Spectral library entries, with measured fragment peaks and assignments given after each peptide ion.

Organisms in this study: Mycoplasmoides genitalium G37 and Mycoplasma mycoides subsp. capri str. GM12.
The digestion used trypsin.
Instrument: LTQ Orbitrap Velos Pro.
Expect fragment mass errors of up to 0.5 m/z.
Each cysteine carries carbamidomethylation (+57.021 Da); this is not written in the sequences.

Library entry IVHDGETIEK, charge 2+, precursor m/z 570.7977
* mz 185.19; h 12
* mz 213.22; h 10
* mz 227.08; h 45
* mz 269.04; h 12
* mz 275.11; h 15
* mz 288.23; h 12
* mz 303.08; h 71
* mz 312.22; h 11
* mz 314.14; h 58
* mz 332.30; h 11
* mz 350.23; h 56; ann b3
* mz 362.17; h 13
* mz 372.12; h 79
* mz 390.14; h 173
* mz 400.14; h 10
* mz 404.18; h 15
* mz 425.38; h 27
* mz 439.22; h 10
* mz 455.96; h 25
* mz 457.24; h 19
* mz 464.88; h 1000; ann y8^2
* mz 465.80; h 93
* mz 490.32; h 33; ann y4
* mz 507.26; h 10
* mz 514.43; h 97; ann y9^2
* mz 515.34; h 24
* mz 519.47; h 19
* mz 527.44; h 28
* mz 535.24; h 30
* mz 536.22; h 22
* mz 547.57; h 11
* mz 552.37; h 45
* mz 553.32; h 336
* mz 554.40; h 27
* mz 561.55; h 63
* mz 562.50; h 29
* mz 651.42; h 24; ann b6
* mz 676.43; h 69; ann y6
* mz 677.46; h 32; ann y6 M+1
* mz 791.56; h 202; ann y7
* mz 793.51; h 14
* mz 847.44; h 12
* mz 865.58; h 18
* mz 866.63; h 12
* mz 928.57; h 174; ann y8
* mz 929.53; h 110; ann y8 M+1
* mz 994.69; h 41; ann b9
* mz 995.69; h 24; ann b9 M+1
Chance of being right: 0.99

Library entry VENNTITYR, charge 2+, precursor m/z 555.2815
* mz 201.16; h 52; ann a2
* mz 229.12; h 146; ann b2
* mz 255.16; h 93
* mz 327.22; h 60
* mz 338.28; h 100; ann y2
* mz 342.24; h 119
* mz 343.20; h 46
* mz 368.32; h 40
* mz 424.10; h 43
* mz 428.52; h 32
* mz 432.55; h 84; ann y7-18^2
* mz 439.32; h 481; ann y3
* mz 441.40; h 65; ann y7^2
* mz 442.38; h 39
* mz 457.32; h 93; ann b4
* mz 460.41; h 43
* mz 469.48; h 53
* mz 478.38; h 37
* mz 481.41; h 36
* mz 488.75; h 49
* mz 497.19; h 49
* mz 504.07; h 60
* mz 505.91; h 85; ann y8^2
* mz 508.49; h 38
* mz 519.48; h 38
* mz 523.63; h 32
* mz 526.47; h 50
* mz 527.41; h 65
* mz 530.64; h 62
* mz 532.63; h 70
* mz 533.51; h 36
* mz 534.37; h 48; ann y4-18
* mz 535.47; h 31
* mz 536.50; h 352
* mz 537.47; h 612
* mz 538.42; h 262
* mz 539.52; h 83
* mz 540.46; h 49
* mz 545.54; h 1000
* mz 546.53; h 768
* mz 591.61; h 30
* mz 636.36; h 80; ann y5-17
* mz 637.48; h 41; ann y5-17 M+1
* mz 653.49; h 263; ann y5
* mz 654.42; h 164
* mz 655.47; h 31
* mz 671.47; h 124; ann b6
* mz 750.56; h 31; ann y6-17
* mz 755.64; h 64
* mz 767.66; h 108; ann y6
* mz 768.65; h 36; ann y6 M+1
* mz 775.53; h 38
* mz 847.56; h 55
* mz 863.69; h 59
* mz 864.60; h 155; ann y7-17
* mz 865.59; h 84; ann y7-17 M+1
* mz 877.64; h 33
* mz 881.62; h 944; ann y7
* mz 882.65; h 160; ann y7 M+1
* mz 909.74; h 53
* mz 993.72; h 49
* mz 1010.71; h 52; ann y8
* mz 1021.80; h 43
* mz 1048.24; h 78
Chance of being right: 0.99